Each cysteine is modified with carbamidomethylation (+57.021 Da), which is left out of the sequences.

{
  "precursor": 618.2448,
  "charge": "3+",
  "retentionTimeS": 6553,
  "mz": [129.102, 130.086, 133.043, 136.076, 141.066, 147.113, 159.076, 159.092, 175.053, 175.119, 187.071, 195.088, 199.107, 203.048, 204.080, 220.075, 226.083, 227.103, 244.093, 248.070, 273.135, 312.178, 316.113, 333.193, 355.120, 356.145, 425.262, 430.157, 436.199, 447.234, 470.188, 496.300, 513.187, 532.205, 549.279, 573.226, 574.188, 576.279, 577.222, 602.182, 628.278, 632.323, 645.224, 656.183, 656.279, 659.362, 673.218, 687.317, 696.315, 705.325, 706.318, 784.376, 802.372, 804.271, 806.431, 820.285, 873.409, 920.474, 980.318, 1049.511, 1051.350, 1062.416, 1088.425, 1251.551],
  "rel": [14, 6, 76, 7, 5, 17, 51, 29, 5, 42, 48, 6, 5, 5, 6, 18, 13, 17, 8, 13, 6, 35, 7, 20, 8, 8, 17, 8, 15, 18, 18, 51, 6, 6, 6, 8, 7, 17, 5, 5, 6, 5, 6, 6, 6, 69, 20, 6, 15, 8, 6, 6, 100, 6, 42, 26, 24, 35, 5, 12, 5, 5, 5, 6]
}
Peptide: CSCGHAFCAPEENWK
Confidence: near certain
Modifications: only the fixed ones | Chemical formula: C77H109N23O25S3 | Theoretical neutral mass: 1851.7127 Da | Mass error: -0.1 ppm | Matched intensity: 44% | Bonds covered: 11 of 14 | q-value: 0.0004
Fragment annotation: 129.10 y1-H2O, 130.09 y1-NH3, 133.04 a1, 147.11 y1, 159.09 imm(W), 220.08 a2, 248.07 b2, 333.19 y2, 355.12 internal CGH, 356.15 internal PEE, 447.23 y3, 470.19 internal PEEN, 574.19 a5, 576.28 y4, 602.18 b5, 645.22 a6, 673.22 b6, 687.32 y5-H2O, 705.33 y5, 802.37 y6, 820.29 b7, 873.41 y7, 980.32 b8, 1051.35 b9, 1251.55 y10

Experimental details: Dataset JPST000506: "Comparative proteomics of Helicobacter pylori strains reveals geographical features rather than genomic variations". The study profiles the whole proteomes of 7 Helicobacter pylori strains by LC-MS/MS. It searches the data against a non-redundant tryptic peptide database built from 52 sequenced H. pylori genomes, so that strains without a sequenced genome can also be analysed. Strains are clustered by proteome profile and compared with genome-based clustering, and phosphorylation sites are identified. Conditions of this sample: organism: Helicobacter pylori. Digestion was done with trypsin.